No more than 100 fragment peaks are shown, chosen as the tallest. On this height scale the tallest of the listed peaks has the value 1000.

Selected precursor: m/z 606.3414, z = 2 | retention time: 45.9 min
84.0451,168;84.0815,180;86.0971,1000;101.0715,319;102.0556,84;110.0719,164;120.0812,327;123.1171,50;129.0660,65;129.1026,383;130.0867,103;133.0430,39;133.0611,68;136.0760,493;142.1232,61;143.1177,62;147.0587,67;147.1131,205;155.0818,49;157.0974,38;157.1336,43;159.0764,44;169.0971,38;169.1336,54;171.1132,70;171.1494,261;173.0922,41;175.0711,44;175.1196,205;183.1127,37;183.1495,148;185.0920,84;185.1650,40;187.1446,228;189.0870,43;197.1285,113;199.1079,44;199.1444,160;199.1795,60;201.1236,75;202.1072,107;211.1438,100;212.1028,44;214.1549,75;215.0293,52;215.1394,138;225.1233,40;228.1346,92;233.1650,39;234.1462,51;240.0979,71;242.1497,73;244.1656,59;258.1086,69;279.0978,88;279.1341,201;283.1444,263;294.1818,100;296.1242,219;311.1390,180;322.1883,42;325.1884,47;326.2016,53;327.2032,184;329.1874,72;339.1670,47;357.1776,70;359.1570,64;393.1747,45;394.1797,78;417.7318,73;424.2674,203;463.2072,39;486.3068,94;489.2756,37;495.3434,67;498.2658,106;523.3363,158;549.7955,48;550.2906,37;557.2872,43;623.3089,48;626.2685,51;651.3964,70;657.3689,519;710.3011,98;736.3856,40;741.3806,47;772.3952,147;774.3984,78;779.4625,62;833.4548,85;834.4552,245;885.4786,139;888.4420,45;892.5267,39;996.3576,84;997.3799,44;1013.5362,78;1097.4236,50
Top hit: VVQLDPASVQR (0.99)
Elemental formula: C52H90N16O17 | Calculated mass: 1210.6670 Da | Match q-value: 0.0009 | From protein: AP-1 complex subunit gamma (CPC12, D7FHP4) | Position in protein: 334-344 | Taxon: Ectocarpus siliculosus | Observed mass: 1210.668 Da
Ion assignments:
- Imm-Q-17, 84.0451
- Imm-L/I, 86.0971
- Imm-Q, 101.0715
- a2, 171.1494
- y1, 175.1196
- b2, 199.1444
- b3, 327.2032
- y6^2, 329.1874
- QLD internal, 357.1776
- y4, 489.2756
- y9-18^2, 498.2658
- y6, 657.3689
- y7, 772.3952
- y8, 885.4786
- y9, 1013.5362

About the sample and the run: Material from Ectocarpus siliculosus was analysed. Sample details: strain: Ec32; material: histones from isolated nuclei; extract: acid-extracted histones, SDS-PAGE gel band, protease digest. For digestion, trypsin was used. Run on Q Exactive HF-X, fragmented with HCD.